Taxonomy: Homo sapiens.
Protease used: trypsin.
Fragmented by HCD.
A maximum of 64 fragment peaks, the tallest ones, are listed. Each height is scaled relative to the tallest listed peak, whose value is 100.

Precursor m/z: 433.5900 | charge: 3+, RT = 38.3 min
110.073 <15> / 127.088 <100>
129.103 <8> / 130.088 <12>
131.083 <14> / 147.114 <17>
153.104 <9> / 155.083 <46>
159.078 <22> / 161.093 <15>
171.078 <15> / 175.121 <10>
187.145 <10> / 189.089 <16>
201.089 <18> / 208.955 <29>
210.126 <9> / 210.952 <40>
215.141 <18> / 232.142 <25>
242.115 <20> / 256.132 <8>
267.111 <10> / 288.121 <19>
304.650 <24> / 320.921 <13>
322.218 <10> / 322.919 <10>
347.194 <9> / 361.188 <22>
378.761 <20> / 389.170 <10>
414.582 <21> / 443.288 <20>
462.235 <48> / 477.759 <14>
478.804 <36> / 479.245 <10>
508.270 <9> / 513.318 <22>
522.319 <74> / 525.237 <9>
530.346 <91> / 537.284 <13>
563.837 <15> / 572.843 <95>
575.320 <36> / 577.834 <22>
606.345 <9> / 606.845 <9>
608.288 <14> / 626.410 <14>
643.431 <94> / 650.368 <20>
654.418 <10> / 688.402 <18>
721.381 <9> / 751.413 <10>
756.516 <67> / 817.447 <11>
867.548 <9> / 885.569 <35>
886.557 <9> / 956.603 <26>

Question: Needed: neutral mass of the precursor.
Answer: By the relation M = (m/z − 1.00728) × 3, M is 1297.748 Da.

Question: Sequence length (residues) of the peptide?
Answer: 12 residues long.

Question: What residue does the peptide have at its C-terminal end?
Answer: Lysine, symbol K.

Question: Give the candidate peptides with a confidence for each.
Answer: GPTSAELLNRLK
Certainty: 0.99

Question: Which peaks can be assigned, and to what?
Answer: 147.114 (y1+), 530.346 (y4+), 643.431 (y5+), 322.218 (y5++), 756.516 (y6+), 378.761 (y6++), 443.288 (y7++), 956.603 (y8+), 478.804 (y8++), 522.319 (y9++), 572.843 (y10++), 414.582 (y11+++), 155.083 (b2+), 256.132 (b3+), 129.103 (y1-H2O+), 130.088 (y1-NH3+), 513.318 (y4-NH3+), 626.410 (y5-NH3+), 867.548 (y7-H2O+), 563.837 (y10-H2O++), 525.237 (b6-H2O+), 127.088 (a2+), 131.083 (int. SA-CO), 159.078 (int. SA), 161.093 (int. TS-CO), 171.078 (int. TS-H2O), 189.089 (int. TS), 201.089 (int. AE), 288.121 (int. SAE), 389.170 (int. TSAE)